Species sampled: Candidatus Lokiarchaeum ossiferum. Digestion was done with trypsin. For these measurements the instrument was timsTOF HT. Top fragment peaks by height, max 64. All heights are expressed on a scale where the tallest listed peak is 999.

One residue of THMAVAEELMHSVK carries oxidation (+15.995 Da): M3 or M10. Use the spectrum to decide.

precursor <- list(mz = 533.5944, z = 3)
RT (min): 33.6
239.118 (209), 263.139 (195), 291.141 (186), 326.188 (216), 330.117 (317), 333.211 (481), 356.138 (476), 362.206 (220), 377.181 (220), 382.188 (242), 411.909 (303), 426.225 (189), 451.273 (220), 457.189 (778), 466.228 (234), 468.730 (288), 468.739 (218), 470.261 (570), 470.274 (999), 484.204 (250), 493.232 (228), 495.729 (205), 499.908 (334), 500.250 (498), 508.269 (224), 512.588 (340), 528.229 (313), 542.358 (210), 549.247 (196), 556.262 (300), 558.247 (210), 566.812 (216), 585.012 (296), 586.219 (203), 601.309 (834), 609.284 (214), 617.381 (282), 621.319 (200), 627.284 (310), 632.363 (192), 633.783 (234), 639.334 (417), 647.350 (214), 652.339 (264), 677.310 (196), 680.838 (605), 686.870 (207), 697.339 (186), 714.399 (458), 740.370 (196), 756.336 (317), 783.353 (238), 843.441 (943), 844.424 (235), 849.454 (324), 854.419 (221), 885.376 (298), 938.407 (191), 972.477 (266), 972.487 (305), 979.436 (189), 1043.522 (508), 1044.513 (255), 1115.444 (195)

M3 fits b4 at 457.189, y5 at 601.309 and y7 at 843.441; the alternative, M10, fails to. The site is M3, and the peptide is written THM[+15.9949]AVAEELMHSVK.

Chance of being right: 99%
Fragment assignments: 239.118 = b2, 333.211 = y3, 356.138 = internal-HM[+15.9949]A, 457.189 = b4, 470.274 = y4, 556.262 = b5, 601.309 = y5, 609.284 = b6-H2O, 627.284 = b6, 633.783 = b11^2+, 677.310 = b12^2+, 680.838 = y12^2+, 714.399 = y6, 740.370 = y13-H2O^2+, 756.336 = b7, 843.441 = y7, 885.376 = b8, 972.477 = y8, 1043.522 = y9